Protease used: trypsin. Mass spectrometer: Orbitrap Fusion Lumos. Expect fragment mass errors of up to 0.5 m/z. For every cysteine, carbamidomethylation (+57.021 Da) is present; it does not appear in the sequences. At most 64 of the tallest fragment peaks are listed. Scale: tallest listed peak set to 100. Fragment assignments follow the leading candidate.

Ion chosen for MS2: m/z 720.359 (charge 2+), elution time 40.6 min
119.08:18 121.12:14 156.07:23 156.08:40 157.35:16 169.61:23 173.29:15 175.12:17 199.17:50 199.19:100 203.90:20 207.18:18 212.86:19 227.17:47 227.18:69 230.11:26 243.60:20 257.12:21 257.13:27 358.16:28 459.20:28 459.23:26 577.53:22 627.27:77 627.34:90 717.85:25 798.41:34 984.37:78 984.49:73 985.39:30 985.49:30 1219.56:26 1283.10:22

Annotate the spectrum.
| m/z | ion |
|---|---|
| 156.08 | y1+ |
| 257.13 | y2+ |
| 358.16 | y3+ |
| 459.20 | y4+ |
| 627.34 | y6+ |
| 798.41 | y8+ |
| 984.37 | y10+ |
| 227.18 | b2+ |
| 199.19 | a2+ |

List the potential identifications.
LLTQDAGNPATTTH
Estimated confidence: 0.99
Next best: none found

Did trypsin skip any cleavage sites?
Zero.

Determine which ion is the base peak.
The peak at m/z 199.19 belongs to a2+, i.e. the first 2 residues (LL), charge 1+, minus CO.

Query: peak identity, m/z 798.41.
The signal at m/z 798.41 is annotated y8+: the last 8 residues (GNPATTTH), charge 1+.

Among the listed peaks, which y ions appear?
y1, y2, y3, y4, y6, y8 and y10.